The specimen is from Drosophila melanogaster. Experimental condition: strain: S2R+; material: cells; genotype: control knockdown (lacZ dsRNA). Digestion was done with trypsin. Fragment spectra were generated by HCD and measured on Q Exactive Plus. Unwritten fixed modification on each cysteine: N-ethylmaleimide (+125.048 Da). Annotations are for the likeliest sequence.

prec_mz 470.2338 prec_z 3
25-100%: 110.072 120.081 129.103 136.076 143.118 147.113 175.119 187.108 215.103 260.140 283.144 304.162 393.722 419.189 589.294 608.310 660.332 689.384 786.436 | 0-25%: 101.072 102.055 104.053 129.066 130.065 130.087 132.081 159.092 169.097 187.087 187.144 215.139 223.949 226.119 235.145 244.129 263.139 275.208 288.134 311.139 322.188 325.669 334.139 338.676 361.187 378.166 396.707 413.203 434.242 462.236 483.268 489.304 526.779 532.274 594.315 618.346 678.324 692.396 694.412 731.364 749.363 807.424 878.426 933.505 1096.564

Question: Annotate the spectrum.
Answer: 102.06 E immonium | 120.08 F immonium | 159.09 W immonium | 175.12 y1+ | 260.14 a2+ | 288.13 b2+ | 304.16 y2+ | 334.14 internal DFA | 419.19 y3+ | 462.24 internal KDFA | 532.27 y4+ | 589.29 y5+ | 660.33 y6+ | 678.32 b5+ | 731.36 y7+ | 749.36 b6+

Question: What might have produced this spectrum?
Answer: TWKDFAAGLDER
Conf.: 0.99
Other candidates: none found
Likely also present: VDVYFPAIDDKK/3 at m/z 470.58, with 147.11 y1+ | 215.10 b2+ | 275.21 y2+ | 618.35 y5+ | 689.38 y6+ | 786.44 y7+ | 933.51 y8+ | 1096.56 y9+